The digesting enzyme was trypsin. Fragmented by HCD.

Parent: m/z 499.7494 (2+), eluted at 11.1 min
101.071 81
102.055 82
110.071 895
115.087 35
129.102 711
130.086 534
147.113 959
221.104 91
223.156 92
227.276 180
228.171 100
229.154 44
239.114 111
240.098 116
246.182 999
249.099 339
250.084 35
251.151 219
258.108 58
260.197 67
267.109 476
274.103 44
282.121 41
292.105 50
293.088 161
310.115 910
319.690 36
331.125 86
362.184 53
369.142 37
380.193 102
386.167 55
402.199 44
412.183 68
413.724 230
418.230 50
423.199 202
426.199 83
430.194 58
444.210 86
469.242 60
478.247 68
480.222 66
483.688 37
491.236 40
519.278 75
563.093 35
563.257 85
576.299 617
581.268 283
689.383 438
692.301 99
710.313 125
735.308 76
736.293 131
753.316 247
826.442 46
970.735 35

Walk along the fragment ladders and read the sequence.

Precursor m/z 499.7494 at 2+ works out to 997.484 Da neutral mass.

y series from the C-terminal end, starting value H2O + H+ (19.018):
y1 147.113: +128.095 = K
y2 246.182: +99.069 = V
y4 418.230: +172.048 = possibly D + G (order not shown)
y5 519.278: +101.048 = T
y6 576.299: +57.021 = G
y7 689.383: +113.084 = L/I
y8 826.442: +137.059 = H
Going from the last y ion to the whole peptide (MH+): 172.05 = possibly D + G (order not shown)

b ions in order from the N-terminus, measured from a proton (1.007):
b? 310.115: +309.108 = a gap (residues unknown)
b? 423.199: +113.084 = L/I
b? 480.222: +57.023 = G
b? 581.268: +101.046 = T
b? 753.316: +172.048 = possibly D + G (order not shown)
(MH+ - H2O) less the final b ion: 227.16 = possibly K + V (order not shown)

What the steps support is [172.05]HLGT[172.048]VK; they leave the rest open. I and L are not distinguished.

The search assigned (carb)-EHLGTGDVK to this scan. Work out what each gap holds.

Gap 172.05 -> (carb)-E (172.048)
Gap 172.048 -> GD (172.048)
Whole peptide: calculated 997.483 Da, measured 997.484.

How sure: 0.90
Explained peaks: 102.06 (imm E); 110.07 (imm H); 129.10 (y1-H2O); 130.09 (y1-NH3); 147.11 (y1); 223.16 (HL-CO internal); 228.17 (y2-H2O); 229.15 (y2-NH3); 246.18 (y2); 251.15 (HL internal); 274.10 (TGD internal); 282.12 (a2); 292.11 (b2-H2O); 310.12 (b2); 331.13 (GTGD internal); 413.72 (y8++); 418.23 (y4); 423.20 (b3); 480.22 (b4); 491.24 (precursor-NH3++); 519.28 (y5); 563.26 (b5-H2O); 576.30 (y6); 581.27 (b5); 689.38 (y7); 735.31 (b7-H2O); 753.32 (b7); 826.44 (y8)